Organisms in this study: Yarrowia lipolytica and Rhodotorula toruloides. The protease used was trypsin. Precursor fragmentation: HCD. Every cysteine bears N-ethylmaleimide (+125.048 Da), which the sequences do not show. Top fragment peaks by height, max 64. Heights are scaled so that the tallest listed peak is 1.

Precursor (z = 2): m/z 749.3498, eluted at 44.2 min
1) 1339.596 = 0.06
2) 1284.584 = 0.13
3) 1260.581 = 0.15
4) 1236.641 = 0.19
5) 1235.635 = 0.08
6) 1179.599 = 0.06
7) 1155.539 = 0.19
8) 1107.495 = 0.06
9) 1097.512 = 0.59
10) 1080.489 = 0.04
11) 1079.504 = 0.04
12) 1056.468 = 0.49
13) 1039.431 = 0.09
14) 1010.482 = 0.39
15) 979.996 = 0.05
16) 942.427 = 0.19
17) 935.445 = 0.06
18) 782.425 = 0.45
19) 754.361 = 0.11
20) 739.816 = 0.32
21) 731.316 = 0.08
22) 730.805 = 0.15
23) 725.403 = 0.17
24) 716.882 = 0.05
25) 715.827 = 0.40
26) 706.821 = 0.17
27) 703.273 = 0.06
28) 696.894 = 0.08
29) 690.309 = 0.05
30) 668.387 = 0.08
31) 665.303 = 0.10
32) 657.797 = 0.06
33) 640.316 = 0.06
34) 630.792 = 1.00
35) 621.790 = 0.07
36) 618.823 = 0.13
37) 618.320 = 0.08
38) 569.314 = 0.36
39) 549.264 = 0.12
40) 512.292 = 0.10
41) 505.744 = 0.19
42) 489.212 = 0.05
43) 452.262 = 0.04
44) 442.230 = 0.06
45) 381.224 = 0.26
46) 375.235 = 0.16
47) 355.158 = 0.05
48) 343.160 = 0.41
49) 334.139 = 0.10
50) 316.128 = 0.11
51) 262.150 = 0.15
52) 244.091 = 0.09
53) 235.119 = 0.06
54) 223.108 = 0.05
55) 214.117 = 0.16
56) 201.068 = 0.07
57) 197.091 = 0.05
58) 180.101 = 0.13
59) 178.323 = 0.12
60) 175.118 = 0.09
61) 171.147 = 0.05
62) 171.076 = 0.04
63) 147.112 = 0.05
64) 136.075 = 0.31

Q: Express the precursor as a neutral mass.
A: Evaluating 2 × (m/z − 1.00728) gives 1496.685 Da.

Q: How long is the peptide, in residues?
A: Number of residues: 14.

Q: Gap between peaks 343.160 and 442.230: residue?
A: Difference 99.070, in line with valine (V) (residue mass 99.068).

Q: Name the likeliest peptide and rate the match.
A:
  VNEVNGMNGMAPHK 99%

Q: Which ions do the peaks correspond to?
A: 147.112 -> y1, 197.091 -> b2-NH3, 214.117 -> b2, 343.160 -> b3, 381.224 -> y3, 442.230 -> b4, 452.262 -> y4, 640.316 -> y6, 754.361 -> y7, 942.427 -> y9, 1039.431 -> y10-NH3, 1056.468 -> y10, 1155.539 -> y11, 1284.584 -> y12

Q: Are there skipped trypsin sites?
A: There are none.